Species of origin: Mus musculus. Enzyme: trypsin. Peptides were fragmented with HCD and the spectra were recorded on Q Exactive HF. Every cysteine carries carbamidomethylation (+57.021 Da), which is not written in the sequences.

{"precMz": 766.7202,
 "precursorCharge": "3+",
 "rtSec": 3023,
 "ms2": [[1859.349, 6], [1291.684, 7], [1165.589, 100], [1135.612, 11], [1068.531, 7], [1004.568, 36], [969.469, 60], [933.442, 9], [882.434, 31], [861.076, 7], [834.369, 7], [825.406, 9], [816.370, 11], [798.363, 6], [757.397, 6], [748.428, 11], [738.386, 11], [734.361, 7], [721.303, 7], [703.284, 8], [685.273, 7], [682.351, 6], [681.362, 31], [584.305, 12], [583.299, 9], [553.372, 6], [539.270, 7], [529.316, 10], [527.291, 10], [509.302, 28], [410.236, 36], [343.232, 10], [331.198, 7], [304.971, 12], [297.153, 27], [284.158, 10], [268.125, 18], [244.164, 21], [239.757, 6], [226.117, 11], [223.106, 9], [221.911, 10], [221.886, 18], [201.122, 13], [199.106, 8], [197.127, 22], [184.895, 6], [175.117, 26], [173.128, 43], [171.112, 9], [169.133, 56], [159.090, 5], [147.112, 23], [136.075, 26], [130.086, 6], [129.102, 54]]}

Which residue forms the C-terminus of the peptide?
R = arginine.

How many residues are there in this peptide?
Length: 25 residues.

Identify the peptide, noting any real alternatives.
SLPTSSSSSSLVPVSGSGPGPSPAR
Chance of being right: 99%

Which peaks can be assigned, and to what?
175.117 = y1, 527.291 = y5, 584.305 = y6, 681.362 = y7, 738.386 = y8, 825.406 = y9, 882.434 = y10, 969.469 = y11, 1068.531 = y12, 1165.589 = y13, 583.299 = y13^2, 201.122 = b2, 834.369 = b9, 816.370 = b9-18, 173.128 = a2, 284.158 = internal PVS

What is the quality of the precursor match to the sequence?
That is an error of -4.8 ppm, since the calculated m/z is 766.7239.

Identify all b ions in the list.
b2 and b9.